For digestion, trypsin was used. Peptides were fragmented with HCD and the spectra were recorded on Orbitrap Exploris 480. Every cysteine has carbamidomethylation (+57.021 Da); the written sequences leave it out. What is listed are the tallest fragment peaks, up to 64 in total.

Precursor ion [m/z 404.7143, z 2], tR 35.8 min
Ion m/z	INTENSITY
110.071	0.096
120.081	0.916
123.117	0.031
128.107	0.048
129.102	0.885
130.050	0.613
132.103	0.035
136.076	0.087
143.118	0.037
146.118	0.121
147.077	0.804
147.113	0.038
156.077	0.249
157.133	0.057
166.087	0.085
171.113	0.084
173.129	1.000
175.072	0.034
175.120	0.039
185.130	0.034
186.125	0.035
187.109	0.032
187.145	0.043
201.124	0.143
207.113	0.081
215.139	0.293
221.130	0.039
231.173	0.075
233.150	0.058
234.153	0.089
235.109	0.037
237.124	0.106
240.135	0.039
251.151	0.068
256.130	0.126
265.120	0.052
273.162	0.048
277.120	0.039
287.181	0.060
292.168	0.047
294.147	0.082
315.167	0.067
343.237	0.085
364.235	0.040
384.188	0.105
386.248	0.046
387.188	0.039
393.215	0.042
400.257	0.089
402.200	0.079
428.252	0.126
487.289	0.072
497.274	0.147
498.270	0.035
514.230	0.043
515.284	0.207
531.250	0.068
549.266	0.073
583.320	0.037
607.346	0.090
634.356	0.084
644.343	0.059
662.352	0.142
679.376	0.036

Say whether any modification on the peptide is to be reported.
None to report.

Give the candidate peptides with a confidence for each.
{"KGEISFQ": 0.95}

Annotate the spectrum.
120.081 [imm F]; 147.077 [y1]; 130.050 [y1-NH3]; 515.284 [b5]; 497.274 [b5-H2O]; 662.352 [b6]; 428.252 [b4]; 400.257 [a4]; 634.356 [a6]; 294.147 [y2]; 487.289 [a5]; 315.167 [b3]; 644.343 [b6-H2O]; 387.188 [internal-GEIS]; 277.120 [y2-NH3]; 186.125 [b2]

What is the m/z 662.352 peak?
Ion: b6. m/z: 662.352. Corresponds to the first 6 residues (KGEISF), charge 1+.

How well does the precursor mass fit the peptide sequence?
We calculate m/z 404.7136, so the error is +1.7 ppm.

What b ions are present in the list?
b2, b3, b4, b5 and b6.

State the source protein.
Glucosamine-6-phosphate isomerase 1 isoform X1 (gnpda1, A0AC58H6B4), residues 58 to 64.